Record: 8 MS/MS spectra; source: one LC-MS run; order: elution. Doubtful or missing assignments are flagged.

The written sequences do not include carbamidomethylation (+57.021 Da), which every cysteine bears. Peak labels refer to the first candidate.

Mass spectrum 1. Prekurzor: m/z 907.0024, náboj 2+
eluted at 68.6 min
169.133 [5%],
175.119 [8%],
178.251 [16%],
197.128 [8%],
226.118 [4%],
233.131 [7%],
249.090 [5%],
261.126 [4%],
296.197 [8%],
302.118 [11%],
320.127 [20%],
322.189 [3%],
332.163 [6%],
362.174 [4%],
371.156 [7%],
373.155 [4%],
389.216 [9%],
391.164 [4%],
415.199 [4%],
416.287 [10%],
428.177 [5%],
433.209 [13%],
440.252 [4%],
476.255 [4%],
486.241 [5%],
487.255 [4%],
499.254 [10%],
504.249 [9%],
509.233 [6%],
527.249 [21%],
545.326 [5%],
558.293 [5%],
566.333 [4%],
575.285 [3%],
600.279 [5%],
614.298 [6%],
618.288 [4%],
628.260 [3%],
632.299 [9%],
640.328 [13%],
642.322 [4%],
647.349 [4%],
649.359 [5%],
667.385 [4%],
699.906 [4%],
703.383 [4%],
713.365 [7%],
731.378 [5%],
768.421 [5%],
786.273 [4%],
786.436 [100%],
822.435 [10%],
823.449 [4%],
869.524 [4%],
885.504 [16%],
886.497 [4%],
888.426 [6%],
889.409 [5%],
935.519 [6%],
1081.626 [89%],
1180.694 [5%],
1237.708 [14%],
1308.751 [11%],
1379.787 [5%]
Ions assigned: 169.133 [int VP-CO] | 197.128 [int VP] | 233.131 [int M(+15.99)I-CO] | 249.090 [int TM(+15.99)] | 261.126 [int M(+15.99)I] | 296.197 [int VPV] | 302.118 [b3-H2O] | 320.127 [b3] | 332.163 [int M(+15.99)IA] | 362.174 [int TM(+15.99)I] | 371.156 [int PGSE] | 415.199 [b4-H2O] | 416.287 [y4] | 428.177 [int PGSEG] | 433.209 [b4] | 440.252 [b5-CH4SO] | 476.255 [a5] | 486.241 [b5-H2O] | 504.249 [b5] | 527.249 [int PGSEGV] | 545.326 [y5] | 575.285 [b6] | 614.298 [b7-H2O] | 703.383 [a8] | 713.365 [b8-H2O] | 731.378 [b8] | 768.421 [y8-H2O] | 786.436 [y8] | 885.504 [y9] | 1081.626 [y11] | 1180.694 [y12] | 1237.708 [y13] | 1308.751 [y14] | 1379.787 [y15]
Candidates, best first:
- ATM(+15.99)IAAGVPVVPGSEGVIK isolated at M+1 (prob. 99%)
Theoretical neutral mass: 1810.9863 Da
Backbone bonds with an ion: 10 of 18

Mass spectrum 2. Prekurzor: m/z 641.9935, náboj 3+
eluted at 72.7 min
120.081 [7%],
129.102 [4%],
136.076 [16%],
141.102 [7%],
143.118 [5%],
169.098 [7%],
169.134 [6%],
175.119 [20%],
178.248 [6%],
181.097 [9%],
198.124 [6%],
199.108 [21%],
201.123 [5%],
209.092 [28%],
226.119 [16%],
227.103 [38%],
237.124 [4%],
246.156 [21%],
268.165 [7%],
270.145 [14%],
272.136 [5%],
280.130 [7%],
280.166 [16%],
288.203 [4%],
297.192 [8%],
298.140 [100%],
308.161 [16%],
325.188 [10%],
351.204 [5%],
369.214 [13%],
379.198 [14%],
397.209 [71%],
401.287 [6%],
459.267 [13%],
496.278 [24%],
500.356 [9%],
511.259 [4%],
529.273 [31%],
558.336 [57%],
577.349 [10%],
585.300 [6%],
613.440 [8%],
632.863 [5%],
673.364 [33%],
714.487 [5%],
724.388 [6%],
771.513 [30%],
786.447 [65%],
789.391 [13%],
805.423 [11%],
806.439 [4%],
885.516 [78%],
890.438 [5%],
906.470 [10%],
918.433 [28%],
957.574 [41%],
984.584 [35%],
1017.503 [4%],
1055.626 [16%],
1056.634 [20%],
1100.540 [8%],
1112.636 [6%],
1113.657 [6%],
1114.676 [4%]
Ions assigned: 120.081 [imm. F] | 136.076 [imm. Y] | 175.119 [y1] | 181.097 [y3(2+)] | 246.156 [y2] | 511.259 [y5-H2O] | 529.273 [y5] | 585.300 [b5] | 789.391 [b7] | 805.423 [y7] | 890.438 [a8] | 906.470 [y8] | 918.433 [b8] | 1017.503 [b9] | 1100.540 [b10-H2O]
Candidates, best first:
- RLEADGFEVTYLPADAR isolated at M+1 (prob. 99%)
Theoretical neutral mass: 1921.9534 Da
Backbone bonds with an ion: 9 of 16

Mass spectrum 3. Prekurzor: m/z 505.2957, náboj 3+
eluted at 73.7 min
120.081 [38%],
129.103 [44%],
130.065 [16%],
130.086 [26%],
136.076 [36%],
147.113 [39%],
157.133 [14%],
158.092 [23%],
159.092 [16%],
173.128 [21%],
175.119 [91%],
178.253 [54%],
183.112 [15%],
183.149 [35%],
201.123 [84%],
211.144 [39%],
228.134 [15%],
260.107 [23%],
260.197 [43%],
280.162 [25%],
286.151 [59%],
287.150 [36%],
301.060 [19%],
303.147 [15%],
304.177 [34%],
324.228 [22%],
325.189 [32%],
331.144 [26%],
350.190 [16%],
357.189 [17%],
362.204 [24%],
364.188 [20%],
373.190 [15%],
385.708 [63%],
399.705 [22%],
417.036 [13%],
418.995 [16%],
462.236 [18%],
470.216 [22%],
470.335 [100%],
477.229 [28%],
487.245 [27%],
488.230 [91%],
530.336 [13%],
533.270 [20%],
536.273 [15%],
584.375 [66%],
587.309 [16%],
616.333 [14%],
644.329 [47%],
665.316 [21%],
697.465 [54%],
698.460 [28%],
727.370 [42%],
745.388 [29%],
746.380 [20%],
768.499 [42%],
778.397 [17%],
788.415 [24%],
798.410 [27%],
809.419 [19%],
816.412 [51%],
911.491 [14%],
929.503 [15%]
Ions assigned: 120.081 [imm. F] | 129.103 [y1-H2O] | 130.086 [y1-NH3] | 147.113 [y1] | 159.092 [imm. W] | 260.197 [y2] | 287.150 [b2-NH3] | 304.177 [b2] | 324.228 [int PII] | 325.189 [int LNP] | 364.188 [b6-H2O(2+)] | 373.190 [b6(2+)] | 399.705 [b7-H2O(2+)] | 470.335 [y4] | 584.375 [y5] | 587.309 [b4] | 616.333 [a5] | 644.329 [b5] | 697.465 [y6] | 727.370 [b6-H2O] | 745.388 [b6] | 768.499 [y7] | 788.415 [a7] | 798.410 [b7-H2O] | 816.412 [b7] | 911.491 [b8-H2O] | 929.503 [b8]
Candidates, best first:
- FRPWGTALNPIIK isolated at M+1 (prob. 99%)
Theoretical neutral mass: 1511.8613 Da
Backbone bonds with an ion: 9 of 12

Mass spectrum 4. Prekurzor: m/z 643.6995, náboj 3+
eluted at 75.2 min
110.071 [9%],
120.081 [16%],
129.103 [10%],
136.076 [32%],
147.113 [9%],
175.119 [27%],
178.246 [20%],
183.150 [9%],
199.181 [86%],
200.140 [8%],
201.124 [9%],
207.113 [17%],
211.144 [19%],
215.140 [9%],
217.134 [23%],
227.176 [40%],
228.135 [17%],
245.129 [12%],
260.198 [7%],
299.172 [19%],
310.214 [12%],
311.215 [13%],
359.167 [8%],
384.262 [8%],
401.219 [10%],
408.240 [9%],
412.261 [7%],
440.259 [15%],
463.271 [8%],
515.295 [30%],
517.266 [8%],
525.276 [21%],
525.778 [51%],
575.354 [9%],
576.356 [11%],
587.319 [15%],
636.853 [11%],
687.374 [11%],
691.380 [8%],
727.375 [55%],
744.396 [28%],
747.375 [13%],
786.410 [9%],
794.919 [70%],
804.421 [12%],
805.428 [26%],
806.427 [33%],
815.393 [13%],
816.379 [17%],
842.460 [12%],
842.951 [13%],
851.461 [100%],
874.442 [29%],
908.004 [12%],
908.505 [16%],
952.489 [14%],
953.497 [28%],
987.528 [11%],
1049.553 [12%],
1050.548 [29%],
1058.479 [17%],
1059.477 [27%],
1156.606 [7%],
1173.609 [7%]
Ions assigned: 175.119 [y1] | 199.181 [a2] | 227.176 [b2] | 408.240 [y6(2+)] | 587.319 [y10(2+)] | 636.853 [y11(2+)] | 687.374 [y12(2+)] | 744.396 [y13(2+)] | 786.410 [y14-NH3(2+)] | 794.919 [y14(2+)] | 842.460 [y15-H2O(2+)] | 842.951 [y15-NH3(2+)] | 851.461 [y15(2+)] | 908.004 [y16(2+)] | 908.505 [y16(2+) isotope] | 1156.606 [y10-NH3]
Candidates, best first:
- IIITNTVTAADIEELRR isolated at M+1 (prob. 99%)
Theoretical neutral mass: 1927.0738 Da
Backbone bonds with an ion: 9 of 16

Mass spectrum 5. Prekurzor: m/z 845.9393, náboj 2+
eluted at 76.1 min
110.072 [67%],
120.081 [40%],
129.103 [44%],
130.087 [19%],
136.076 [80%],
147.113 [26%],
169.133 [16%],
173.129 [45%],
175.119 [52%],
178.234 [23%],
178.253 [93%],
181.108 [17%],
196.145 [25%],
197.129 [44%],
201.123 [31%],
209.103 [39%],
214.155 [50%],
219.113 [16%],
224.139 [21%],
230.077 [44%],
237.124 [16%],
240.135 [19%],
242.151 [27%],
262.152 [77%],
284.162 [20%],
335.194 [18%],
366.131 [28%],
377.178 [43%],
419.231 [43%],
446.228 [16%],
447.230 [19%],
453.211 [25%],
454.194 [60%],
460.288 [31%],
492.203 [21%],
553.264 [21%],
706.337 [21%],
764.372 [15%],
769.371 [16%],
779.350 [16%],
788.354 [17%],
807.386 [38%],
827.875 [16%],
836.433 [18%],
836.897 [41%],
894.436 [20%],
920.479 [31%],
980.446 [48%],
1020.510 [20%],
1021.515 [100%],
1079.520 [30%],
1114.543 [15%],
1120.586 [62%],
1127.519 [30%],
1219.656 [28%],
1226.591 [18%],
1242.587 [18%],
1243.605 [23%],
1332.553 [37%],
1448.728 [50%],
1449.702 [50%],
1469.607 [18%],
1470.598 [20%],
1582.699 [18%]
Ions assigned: 175.119 [y1] | 214.155 [a2] | 224.139 [b2-H2O] | 230.077 [int GGD] | 242.151 [b2] | 262.152 [y2] | 377.178 [y3] | 453.211 [b5-H2O] | 454.194 [b5-NH3] | 492.203 [y4] | 553.264 [b6-NH3] | 706.337 [y6] | 807.386 [y7] | 836.433 [parent-H2O(2+)] | 920.479 [y8] | 1021.515 [y9] | 1120.586 [y10] | 1219.656 [y11] | 1448.728 [y14]
Candidates, best first:
- QLGGDVVTLTTIDDSR isolated at M+1 (prob. 99%)
Theoretical neutral mass: 1688.8581 Da
Backbone bonds with an ion: 11 of 15

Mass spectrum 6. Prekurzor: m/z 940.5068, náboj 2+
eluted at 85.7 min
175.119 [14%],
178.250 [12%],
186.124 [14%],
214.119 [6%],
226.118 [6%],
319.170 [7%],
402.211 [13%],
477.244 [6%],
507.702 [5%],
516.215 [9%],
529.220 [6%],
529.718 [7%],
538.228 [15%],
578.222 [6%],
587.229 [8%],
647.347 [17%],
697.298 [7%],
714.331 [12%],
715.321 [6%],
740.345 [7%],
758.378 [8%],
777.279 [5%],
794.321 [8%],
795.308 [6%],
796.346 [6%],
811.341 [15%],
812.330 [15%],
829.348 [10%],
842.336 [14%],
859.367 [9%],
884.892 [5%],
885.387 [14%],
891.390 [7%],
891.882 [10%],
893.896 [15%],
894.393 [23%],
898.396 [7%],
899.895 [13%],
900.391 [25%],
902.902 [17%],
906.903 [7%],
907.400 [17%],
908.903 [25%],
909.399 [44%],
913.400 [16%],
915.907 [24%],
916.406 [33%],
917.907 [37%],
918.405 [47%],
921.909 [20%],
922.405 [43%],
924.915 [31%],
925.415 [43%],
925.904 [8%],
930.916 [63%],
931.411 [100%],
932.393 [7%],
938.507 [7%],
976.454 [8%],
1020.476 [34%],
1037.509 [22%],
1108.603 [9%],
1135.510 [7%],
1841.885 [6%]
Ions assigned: 186.124 [y2-H2O] | 938.507 [y10] | 1108.603 [y12]
Candidates, best first:
- MISPQTIAVATAATGYVGK isolated at M+1 (prob. 55%)

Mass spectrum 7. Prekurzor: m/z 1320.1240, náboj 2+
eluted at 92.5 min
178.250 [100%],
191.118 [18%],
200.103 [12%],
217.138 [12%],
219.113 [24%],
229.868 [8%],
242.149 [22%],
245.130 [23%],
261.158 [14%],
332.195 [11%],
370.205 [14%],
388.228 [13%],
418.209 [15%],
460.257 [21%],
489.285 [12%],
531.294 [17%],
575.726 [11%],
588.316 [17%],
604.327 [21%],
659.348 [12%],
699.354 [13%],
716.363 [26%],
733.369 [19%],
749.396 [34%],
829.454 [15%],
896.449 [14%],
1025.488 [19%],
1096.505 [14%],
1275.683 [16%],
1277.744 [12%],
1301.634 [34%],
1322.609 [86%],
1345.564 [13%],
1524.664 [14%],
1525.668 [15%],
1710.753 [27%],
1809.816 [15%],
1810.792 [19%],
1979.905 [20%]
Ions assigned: 191.118 [a2] | 200.103 [int QA] | 219.113 [b2] | 242.149 [int IQ] | 261.158 [y2] | 332.195 [b3] | 370.205 [int IQAG] | 460.257 [b4] | 531.294 [b5] | 588.316 [b6] | 604.327 [y5] | 659.348 [b7] | 699.354 [b8-NH3] | 716.363 [b8] | 733.369 [y6] | 829.454 [b9] | 896.449 [y7] | 1025.488 [y8] | 1096.505 [y9] | 1322.609 [y11] | 1524.664 [y13] | 1525.668 [y13 isotope] | 1710.753 [y15] | 1809.816 [y16] | 1979.905 [y18]
Candidates, best first:
- AFIQAGAGIVADSDPEAEYEETLNK isolated at M+1 (prob. 90%)
Theoretical neutral mass: 2637.2446 Da
Backbone bonds with an ion: 17 of 24

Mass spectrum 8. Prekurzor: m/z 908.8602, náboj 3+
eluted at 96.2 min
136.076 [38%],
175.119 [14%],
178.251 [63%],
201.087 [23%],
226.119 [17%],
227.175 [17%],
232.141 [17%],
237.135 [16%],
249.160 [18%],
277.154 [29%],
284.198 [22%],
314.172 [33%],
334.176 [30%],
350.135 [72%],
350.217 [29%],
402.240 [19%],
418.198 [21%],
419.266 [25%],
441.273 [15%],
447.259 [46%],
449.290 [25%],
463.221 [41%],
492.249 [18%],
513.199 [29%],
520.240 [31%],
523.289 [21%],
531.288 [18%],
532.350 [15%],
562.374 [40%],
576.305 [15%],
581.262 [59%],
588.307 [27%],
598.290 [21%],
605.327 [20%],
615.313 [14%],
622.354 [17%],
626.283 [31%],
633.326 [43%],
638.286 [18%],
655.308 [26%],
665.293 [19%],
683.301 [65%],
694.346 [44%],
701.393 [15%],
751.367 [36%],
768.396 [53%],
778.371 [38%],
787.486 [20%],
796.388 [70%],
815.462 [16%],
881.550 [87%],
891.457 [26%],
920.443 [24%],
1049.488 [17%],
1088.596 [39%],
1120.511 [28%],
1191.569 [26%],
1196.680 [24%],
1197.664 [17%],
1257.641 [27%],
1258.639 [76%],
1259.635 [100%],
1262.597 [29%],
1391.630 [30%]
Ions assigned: 237.135 [b2] | 350.217 [b3] | 441.273 [y9(2+)] | 449.290 [b4] | 562.374 [b5] | 787.486 [b7] | 881.550 [y9]
Candidates, best first:
- VHLVIPQPSVFLQEQQPPSAAVVLK (prob. 35%)
- VHLVIPQPSVFLQQQQPPSAAVVLK isolated at M+1 (prob. 25%)
More than one peptide fits the precursor and some of the fragments.

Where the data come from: The sample was taken from Moorella thermoacetica ATCC 39073. The sample: strain: ATCC 39073. Digest: trypsin. Fragmentation by HCD; spectra measured on Orbitrap Fusion Lumos.